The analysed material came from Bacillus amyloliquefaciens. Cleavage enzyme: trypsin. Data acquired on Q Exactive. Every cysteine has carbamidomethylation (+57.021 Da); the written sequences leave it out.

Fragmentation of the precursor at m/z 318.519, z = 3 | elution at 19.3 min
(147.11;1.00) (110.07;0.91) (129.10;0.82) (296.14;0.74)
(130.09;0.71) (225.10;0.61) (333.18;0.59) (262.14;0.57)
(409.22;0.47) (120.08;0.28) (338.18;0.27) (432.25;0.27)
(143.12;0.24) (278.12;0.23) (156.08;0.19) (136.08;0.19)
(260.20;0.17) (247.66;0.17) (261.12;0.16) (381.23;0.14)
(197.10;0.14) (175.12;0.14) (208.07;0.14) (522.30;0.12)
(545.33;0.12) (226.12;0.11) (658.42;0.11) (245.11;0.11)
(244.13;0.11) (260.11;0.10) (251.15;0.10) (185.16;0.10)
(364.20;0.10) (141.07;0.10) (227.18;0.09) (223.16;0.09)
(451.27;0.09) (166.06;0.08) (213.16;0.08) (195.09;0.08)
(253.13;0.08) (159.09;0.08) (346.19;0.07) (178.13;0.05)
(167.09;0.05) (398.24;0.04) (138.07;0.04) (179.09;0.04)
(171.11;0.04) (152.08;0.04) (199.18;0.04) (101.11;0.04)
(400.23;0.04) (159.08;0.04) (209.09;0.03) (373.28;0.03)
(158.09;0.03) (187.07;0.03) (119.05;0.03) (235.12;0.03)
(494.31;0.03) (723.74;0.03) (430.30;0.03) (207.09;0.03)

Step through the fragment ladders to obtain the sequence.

The precursor sits at m/z 318.519 with charge 3+, so the neutral mass is 952.535 Da.

y ions: C-terminus first, starting mass water plus a proton (19.018):
y1 147.11: +128.09 = K
y2 262.14: +115.03 = D
y3 333.18: +71.04 = A
y4 432.25: +99.07 = V
y5 545.33: +113.08 = L/I
y6 658.42: +113.09 = L/I
From the last y ion to the intact peptide (MH+): 295.12 = a gap that this step does not resolve

We read the b series from the N-terminus, starting from a proton (1.007):
b2 159.08: +158.07 = possibly A + S, or G + T (order not shown)
b3 296.14: +137.06 = H
b4 409.22: +113.08 = L/I
b5 522.30: +113.08 = L/I

Reading, N- to C-terminus: <158.07>HLLVADK (unresolved stretches are given as masses). Any L could be I.

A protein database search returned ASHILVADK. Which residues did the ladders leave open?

- AS: calculated 158.069, observed 158.07
Peptide mass: 952.534 Da (calculated).

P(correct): 99%
Ion assignments:
101.11,imm(K)
110.07,imm(H)
129.10,y1-H2O
130.09,y1-NH3
141.07,b2-H2O
143.12,int(VA-CO)
147.11,y1
159.08,b2
167.09,y3++
171.11,int(VA)
185.16,int(LV-CO)
187.07,int(AD)
197.10,int(SH-CO)
199.18,int(IL-CO)
207.09,int(SH-H2O)
213.16,int(LV)
223.16,int(HI-CO)
225.10,int(SH)
227.18,int(IL)
244.13,y2-H2O
245.11,y2-NH3
251.15,int(HI)
262.14,y2
278.12,b3-H2O
296.14,b3
333.18,y3
338.18,int(SHI)
381.23,a4
398.24,y7++
409.22,b4
432.25,y4
451.27,int(SHIL)
494.31,a5
522.30,b5
545.33,y5
658.42,y6